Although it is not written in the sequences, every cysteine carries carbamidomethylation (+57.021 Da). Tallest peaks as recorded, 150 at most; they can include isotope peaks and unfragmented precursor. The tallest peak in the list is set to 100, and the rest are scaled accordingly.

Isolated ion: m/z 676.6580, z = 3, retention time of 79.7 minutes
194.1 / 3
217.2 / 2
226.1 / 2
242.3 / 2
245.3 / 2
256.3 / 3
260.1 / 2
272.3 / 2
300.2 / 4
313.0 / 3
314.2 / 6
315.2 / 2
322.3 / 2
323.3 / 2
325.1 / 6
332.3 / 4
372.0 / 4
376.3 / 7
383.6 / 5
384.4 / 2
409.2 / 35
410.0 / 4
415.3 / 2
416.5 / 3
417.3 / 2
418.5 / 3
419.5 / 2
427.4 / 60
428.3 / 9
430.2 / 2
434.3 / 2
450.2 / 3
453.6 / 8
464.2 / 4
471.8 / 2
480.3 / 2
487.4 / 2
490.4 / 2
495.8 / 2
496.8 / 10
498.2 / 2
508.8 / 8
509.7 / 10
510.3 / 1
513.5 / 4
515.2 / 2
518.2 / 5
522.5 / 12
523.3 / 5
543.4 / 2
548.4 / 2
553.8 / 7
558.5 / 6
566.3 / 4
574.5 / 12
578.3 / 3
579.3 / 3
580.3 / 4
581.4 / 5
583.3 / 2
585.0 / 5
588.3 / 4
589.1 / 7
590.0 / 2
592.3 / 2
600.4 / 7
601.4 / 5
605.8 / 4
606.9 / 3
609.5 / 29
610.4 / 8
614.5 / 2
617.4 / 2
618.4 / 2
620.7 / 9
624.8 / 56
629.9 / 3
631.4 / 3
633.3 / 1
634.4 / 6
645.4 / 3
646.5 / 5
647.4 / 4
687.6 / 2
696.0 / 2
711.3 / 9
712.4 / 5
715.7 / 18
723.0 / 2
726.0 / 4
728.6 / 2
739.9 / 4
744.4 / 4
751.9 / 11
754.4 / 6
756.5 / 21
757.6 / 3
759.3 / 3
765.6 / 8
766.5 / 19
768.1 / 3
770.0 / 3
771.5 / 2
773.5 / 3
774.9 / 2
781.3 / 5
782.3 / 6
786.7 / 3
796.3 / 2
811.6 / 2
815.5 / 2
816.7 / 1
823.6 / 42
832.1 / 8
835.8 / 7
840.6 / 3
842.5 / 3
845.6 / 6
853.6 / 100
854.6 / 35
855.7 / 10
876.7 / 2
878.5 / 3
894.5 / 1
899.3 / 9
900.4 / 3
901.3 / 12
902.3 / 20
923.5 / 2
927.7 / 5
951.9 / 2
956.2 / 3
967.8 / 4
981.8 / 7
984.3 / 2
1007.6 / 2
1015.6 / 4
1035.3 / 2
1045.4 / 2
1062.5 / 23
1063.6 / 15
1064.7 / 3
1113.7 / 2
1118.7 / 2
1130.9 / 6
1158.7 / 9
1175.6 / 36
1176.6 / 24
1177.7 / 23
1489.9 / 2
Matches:
  [+27.9949]-EPQDTYHYLPFSLPHR | 65%
  something else | 35%
Measured neutral mass: 2026.952 Da
Identified fragments: y3 at 409.2, y3 isotope at 410.0, y7(2+) at 427.4, y4 at 522.5, y4 isotope at 523.3, b9(2+) at 588.3, y5 at 609.5, y5 isotope at 610.4, y15(3+) at 624.8, y11(2+) at 715.7, y6 at 756.5, y6 isotope at 757.6, y13(2+) at 823.6, y7 at 853.6, y7 isotope at 854.6, b7 at 899.3, b7 isotope at 900.4, b8 at 1062.5, b8 isotope at 1063.6, b9 at 1175.6, b9 isotope at 1176.6

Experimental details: The sample was obtained from Homo sapiens. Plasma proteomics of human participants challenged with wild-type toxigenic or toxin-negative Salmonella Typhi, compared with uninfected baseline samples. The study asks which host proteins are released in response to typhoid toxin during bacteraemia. Recorded for this sample: material: blood plasma, immunodepleted of 14 abundant proteins. Proteolysis: trypsin. Fragmentation: CID; instrument: LTQ Orbitrap Elite. Fragments were measured at unit resolution, so match them within 0.5 m/z.